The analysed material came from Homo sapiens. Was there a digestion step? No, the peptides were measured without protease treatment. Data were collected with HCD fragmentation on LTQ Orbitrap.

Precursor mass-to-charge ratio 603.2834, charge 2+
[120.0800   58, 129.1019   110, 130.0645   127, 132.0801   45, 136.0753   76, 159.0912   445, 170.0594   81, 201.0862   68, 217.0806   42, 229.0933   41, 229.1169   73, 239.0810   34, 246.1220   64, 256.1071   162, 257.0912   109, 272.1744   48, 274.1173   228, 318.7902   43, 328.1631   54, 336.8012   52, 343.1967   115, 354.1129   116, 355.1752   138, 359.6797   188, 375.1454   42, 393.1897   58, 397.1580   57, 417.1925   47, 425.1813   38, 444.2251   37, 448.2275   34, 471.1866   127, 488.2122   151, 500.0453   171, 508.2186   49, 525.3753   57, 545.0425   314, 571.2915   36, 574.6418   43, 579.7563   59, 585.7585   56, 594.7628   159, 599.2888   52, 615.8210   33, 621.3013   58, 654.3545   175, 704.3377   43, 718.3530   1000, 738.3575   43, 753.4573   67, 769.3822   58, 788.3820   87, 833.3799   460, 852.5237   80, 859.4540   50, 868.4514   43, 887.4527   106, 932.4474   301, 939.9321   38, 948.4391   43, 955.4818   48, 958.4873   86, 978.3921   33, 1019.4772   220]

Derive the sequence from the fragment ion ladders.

The uncharged mass of the precursor at m/z 603.2834 (2+) is 1204.552 Da.

y ions: C-terminus first, starting mass water plus a proton (19.018):
y 393.1897: +374.1719 = a gap (residues unknown)
y 508.2186: +115.0289 = D
y 621.3013: +113.0827 = L/I
y 718.3530: +97.0517 = P
y 833.3799: +115.0269 = D
y 932.4474: +99.0675 = V
y 1019.4772: +87.0298 = S
Subtract the last y ion from the whole peptide (MH+): 186.08 = W

Stepping through the b ions from the N-terminus, beginning from a proton (1.007):
b2 274.1173: +273.1100 = possibly S + W
b4 488.2122: +214.0949 = possibly D + V

Together the steps give WSVDPLD<374.1719>, with each open stretch written as its mass. Mass does not tell L from I, so L stands for either.

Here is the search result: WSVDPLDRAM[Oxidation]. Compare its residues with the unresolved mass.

RAM[Oxidation] accounts for the 374.1719 gap (calc. 374.174).
The whole peptide comes to 1204.555 Da, against 1204.552 measured.

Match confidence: 99%
Ion assignments: Imm-W (159.0912) | LD internal (229.1169) | a2 (246.1220) | b2-H2O (256.1071) | b2 (274.1173) | b3-H2O (355.1752) | y6++ (359.6797) | y3 (393.1897) | y7++ (417.1925) | b4 (488.2122) | y4 (508.2186) | y5 (621.3013) | y6-CH4SO (654.3545) | y6 (718.3530) | y7-CH4SO (769.3822) | y7 (833.3799) | y8-CH4SO (868.4514) | y8 (932.4474) | y9-CH4SO (955.4818) | y9 (1019.4772)